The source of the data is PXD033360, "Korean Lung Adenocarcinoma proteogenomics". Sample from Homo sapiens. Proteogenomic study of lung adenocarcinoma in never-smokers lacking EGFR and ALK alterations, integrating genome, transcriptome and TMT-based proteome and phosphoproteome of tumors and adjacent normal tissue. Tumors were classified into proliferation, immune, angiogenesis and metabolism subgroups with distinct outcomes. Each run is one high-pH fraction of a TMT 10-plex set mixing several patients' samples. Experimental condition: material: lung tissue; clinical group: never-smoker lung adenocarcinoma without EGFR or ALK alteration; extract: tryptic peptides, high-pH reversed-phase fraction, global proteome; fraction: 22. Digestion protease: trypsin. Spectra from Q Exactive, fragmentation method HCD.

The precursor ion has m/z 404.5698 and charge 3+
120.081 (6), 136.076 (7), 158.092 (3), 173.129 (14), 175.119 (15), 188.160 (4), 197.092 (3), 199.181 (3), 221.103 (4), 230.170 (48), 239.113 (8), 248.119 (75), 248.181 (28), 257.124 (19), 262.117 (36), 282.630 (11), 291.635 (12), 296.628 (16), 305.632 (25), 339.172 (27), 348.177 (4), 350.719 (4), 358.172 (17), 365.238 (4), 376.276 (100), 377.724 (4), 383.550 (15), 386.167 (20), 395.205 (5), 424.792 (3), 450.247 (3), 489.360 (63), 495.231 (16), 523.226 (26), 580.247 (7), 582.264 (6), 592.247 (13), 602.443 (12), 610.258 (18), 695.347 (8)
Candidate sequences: {"QHDAASLLK[TMT6plex]": "95%"}
PTMs: a TMT 6/10/11-plex tag on K9; Calculated mass: 1210.6873 Da; Mass error: +0.2 ppm; Cleavages seen: 4 of 8; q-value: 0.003; Source protein: Rho GTPase-activating protein 18 (ARHGAP18, Q8N392); Protein positions: 396-404; Measured neutral mass: 1210.688 Da; Order taken from the database: Q1-A5
What each peak is: 230.17 (tag ion), 262.12 (b5^2), 296.63 (b6-H2O^2), 305.63 (b6^2), 376.28 (y1), 489.36 (y2), 495.23 (a5), 523.23 (b5), 582.26 (a6), 592.25 (b6-H2O), 602.44 (y3), 610.26 (b6)